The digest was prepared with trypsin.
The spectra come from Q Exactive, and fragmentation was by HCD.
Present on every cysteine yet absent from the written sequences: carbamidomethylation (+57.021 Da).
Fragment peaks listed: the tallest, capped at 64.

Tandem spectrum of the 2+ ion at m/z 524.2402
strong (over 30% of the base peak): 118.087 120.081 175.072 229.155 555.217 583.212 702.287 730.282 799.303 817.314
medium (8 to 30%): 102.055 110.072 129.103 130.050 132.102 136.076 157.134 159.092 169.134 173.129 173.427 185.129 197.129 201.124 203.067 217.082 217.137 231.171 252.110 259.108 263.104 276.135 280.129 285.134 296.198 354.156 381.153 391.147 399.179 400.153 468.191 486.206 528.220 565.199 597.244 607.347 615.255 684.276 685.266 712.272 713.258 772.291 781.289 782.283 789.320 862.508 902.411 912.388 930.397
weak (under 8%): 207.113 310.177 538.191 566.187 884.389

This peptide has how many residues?
9 residues in total.

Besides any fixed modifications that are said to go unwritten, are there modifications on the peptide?
The answer is no.

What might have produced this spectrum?
DSENHFSLV [98%]

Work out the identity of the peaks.
Imm-E (102.055) | Imm-H (110.072) | y_1 (118.087) | Imm-F (120.081) | int SL-CO (173.129) | a_2 (175.072) | int SL (201.124) | b_2 (203.067) | int SE (217.082) | y_2 (231.171) | int NH (252.110) | int HF (285.134) | int ENH (381.153) | int NHF (399.179) | b_7-H2O(2+) (400.153) | int ENHF (528.220) | a_5 (555.217) | b_5-H2O (565.199) | b_5-NH3 (566.187) | b_5 (583.212) | a_6 (702.287) | b_6-H2O (712.272) | b_6-NH3 (713.258) | b_6 (730.282) | a_7 (789.320) | b_7-H2O (799.303) | b_7 (817.314) | b_8-H2O (912.388) | b_8 (930.397)

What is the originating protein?
F14D16.29 (Q9LMB4), residues 150 to 158; it is shared, with other genes numbering 2.

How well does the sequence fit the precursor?
The theoretical m/z is 524.2407, which gives an error of -1.0 ppm.

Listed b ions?
b2, b5, b6, b7 and b8.

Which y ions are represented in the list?
y1 and y2.